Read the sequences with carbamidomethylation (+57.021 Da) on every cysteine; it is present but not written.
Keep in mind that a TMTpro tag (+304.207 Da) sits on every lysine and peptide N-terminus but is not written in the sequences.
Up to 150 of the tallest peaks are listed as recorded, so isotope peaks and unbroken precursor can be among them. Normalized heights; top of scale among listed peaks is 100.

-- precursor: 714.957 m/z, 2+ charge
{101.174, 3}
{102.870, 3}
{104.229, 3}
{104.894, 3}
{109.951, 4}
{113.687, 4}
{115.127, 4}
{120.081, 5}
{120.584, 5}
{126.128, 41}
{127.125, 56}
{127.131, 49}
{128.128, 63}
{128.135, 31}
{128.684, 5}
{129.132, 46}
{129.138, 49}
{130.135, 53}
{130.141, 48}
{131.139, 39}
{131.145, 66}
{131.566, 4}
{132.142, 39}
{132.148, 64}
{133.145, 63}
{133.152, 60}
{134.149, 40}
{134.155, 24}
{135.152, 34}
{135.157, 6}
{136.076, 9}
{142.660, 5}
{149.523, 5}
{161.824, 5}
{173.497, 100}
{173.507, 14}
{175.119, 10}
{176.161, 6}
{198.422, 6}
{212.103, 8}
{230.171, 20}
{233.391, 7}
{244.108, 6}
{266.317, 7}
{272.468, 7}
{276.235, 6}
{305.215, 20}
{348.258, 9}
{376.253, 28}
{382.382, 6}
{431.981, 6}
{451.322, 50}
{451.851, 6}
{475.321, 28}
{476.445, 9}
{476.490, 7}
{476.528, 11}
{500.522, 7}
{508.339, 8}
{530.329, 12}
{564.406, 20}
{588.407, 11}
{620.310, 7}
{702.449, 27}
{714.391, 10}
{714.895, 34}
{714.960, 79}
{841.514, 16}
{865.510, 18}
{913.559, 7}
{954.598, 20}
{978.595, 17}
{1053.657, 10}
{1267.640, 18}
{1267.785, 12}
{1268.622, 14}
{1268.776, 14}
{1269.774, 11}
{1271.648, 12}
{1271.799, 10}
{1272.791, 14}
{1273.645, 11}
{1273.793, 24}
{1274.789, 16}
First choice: AVLNYLK, 99%
Calculated mass: 1427.8997 Da
Share of listed intensity explained: 69%
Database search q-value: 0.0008
Protein: Testis-expressed protein 30 (Tex30, Q3TUU5)
Observed mass: 1427.899 Da
Fragment assignments: 126.128 reporter ion | 127.125 reporter ion | 127.131 reporter ion | 128.128 reporter ion | 128.135 reporter ion | 129.132 reporter ion | 129.138 reporter ion | 130.135 reporter ion | 130.141 reporter ion | 131.139 reporter ion | 131.145 reporter ion | 132.142 reporter ion | 132.148 reporter ion | 133.145 reporter ion | 133.152 reporter ion | 134.149 reporter ion | 134.155 reporter ion | 135.152 reporter ion | 135.157 reporter ion | 136.076 imm Y | 305.215 tag ion | 348.258 a1 | 376.253 b1 | 451.322 y1 | 475.321 b2 | 564.406 y2 | 588.407 b3 | 702.449 b4 | 714.960 parent^2 | 841.514 y4 | 865.510 b5 | 954.598 y5 | 978.595 b6 | 1053.657 y6

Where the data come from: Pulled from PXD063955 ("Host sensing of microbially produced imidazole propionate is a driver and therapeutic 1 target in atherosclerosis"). Organism of origin: Mus musculus. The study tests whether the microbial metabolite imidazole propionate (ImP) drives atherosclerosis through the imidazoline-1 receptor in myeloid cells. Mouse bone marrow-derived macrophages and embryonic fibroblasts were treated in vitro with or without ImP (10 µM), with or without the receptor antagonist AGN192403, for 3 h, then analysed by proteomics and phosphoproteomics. Proteins were digested with trypsin. MS instrument: Orbitrap Fusion | fragmentation: HCD.